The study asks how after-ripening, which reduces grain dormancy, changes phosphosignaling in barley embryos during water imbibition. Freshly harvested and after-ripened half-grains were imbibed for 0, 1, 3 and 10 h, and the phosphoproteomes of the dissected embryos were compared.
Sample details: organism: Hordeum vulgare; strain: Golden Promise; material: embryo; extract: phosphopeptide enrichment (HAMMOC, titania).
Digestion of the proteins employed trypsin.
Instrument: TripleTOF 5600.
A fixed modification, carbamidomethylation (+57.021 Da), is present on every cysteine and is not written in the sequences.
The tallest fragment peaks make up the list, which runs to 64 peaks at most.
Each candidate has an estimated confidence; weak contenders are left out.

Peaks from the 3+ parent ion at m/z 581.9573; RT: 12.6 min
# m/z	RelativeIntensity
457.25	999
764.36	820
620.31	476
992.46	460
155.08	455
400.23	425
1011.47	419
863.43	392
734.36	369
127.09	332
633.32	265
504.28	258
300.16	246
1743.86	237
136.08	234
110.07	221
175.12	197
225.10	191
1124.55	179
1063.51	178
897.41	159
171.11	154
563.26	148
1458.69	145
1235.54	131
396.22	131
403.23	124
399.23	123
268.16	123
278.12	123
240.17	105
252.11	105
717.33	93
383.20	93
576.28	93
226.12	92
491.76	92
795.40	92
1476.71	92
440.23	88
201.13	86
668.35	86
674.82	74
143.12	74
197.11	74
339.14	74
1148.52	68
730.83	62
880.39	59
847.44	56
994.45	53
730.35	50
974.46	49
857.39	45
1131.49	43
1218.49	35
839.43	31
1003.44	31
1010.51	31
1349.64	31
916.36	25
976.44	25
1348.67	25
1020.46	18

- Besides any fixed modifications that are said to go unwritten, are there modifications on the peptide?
  Modifications to report: none.

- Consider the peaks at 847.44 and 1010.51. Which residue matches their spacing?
  The interval measures 163.07 and matches tyrosine (Y), residue mass 163.06.

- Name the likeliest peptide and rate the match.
  GPIQISHNYNYGPAGR
Certainty: 99%

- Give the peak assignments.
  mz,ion
110.07,imm H
127.09,a2
136.08,imm Y
155.08,b2
175.12,y1
225.10,int. SH
240.17,a3
252.11,int. HN
268.16,b3
278.12,int. NY
339.14,int. SHN
383.20,y4-NH3
396.22,b4
400.23,y4
440.23,y5-NH3
457.25,y5
576.28,prec-NH3(3+)
620.31,y6
674.82,y12(2+)
717.33,y7-NH3
730.35,y13-NH3(2+)
734.36,y7
795.40,y14(2+)
847.44,b8
880.39,y8-NH3
897.41,y8
994.45,y9-NH3
1010.51,b9
1011.47,y9
1124.55,b10
1131.49,y10-NH3
1148.52,y10
1235.54,y11
1458.69,y13-H2O
1476.71,y13
1743.86,prec